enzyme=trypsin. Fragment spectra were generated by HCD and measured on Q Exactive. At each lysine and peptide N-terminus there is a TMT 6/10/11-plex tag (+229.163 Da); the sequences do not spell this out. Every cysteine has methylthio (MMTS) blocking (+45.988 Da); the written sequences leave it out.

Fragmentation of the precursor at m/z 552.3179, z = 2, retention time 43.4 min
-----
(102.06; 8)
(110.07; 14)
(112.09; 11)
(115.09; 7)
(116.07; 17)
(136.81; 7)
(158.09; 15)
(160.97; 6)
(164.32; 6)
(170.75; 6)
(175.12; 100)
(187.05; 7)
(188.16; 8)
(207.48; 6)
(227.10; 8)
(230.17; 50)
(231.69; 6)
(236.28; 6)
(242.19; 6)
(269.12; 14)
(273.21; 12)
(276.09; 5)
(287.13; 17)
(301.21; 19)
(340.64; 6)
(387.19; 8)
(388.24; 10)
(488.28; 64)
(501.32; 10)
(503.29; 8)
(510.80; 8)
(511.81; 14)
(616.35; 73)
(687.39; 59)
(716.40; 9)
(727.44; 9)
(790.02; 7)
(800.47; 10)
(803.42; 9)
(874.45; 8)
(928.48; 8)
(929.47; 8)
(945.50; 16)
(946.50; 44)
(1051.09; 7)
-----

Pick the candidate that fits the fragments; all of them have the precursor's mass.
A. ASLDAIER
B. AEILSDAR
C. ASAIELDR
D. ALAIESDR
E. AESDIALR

A, which is ASLDAIER. For the b and y ions, the match counts are 10 for A, 3 for B, 5 for C, 4 for D and 3 for E.

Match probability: 0.99
Marked peaks:
mz,ion
102.06,immonium E
112.09,immonium R-NH3
158.09,y1-NH3
175.12,y1
230.17,intact tag
273.21,a1
287.13,y2-NH3
301.21,b1
387.19,SLDA internal
388.24,b2
488.28,y4
501.32,b3
616.35,b4
687.39,b5
716.40,y6
800.47,b6
803.42,y7